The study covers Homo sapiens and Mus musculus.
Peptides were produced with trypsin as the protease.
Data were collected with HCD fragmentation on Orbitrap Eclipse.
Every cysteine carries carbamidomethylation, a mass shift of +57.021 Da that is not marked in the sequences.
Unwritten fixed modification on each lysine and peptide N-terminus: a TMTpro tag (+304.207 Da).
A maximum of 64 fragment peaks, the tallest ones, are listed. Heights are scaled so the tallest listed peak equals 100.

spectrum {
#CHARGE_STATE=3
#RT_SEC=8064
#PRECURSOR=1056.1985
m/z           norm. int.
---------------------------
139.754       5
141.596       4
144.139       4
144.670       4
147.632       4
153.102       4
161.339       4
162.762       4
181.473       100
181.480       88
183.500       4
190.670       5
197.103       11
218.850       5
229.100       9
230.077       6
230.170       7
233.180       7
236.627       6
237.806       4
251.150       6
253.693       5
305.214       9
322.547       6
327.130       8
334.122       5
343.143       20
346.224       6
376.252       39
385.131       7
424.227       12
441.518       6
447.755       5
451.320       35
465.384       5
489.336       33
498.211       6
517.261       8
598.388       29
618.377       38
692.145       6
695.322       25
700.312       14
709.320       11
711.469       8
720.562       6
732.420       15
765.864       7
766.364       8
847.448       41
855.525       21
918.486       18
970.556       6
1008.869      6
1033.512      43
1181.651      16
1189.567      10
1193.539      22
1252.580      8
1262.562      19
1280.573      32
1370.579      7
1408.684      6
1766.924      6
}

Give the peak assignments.
451.320: y1 +K; 598.388: y2 +F; 711.469: y3 +L; 855.525: y5 +GS; 970.556: y6 +D; 1181.651: y8 +PN; 376.252: b1 +A; 489.336: b2 +L; 618.377: b3 +E; 732.420: b4 +N; 847.448: b5 +D; 918.486: b6 +A; 1033.512: b7 +D; 1193.539: b8 +C; 1280.573: b9 +S; 709.320: b10++ +H; 765.864: b11++ +L; 1262.562: b9-H2O; 700.312: b10-H2O++; 1252.580: a9; 229.100: internal PM; 230.077: internal ND; 251.150: internal HL; 327.130: internal PND; 343.143: internal PMN; 385.131: internal CSH; 498.211: internal CSHL; 305.214: tag ion; 766.364: b11++ M+1

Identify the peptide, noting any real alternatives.
ALENDADCSHLLPMNPNDGSLFK [0.99]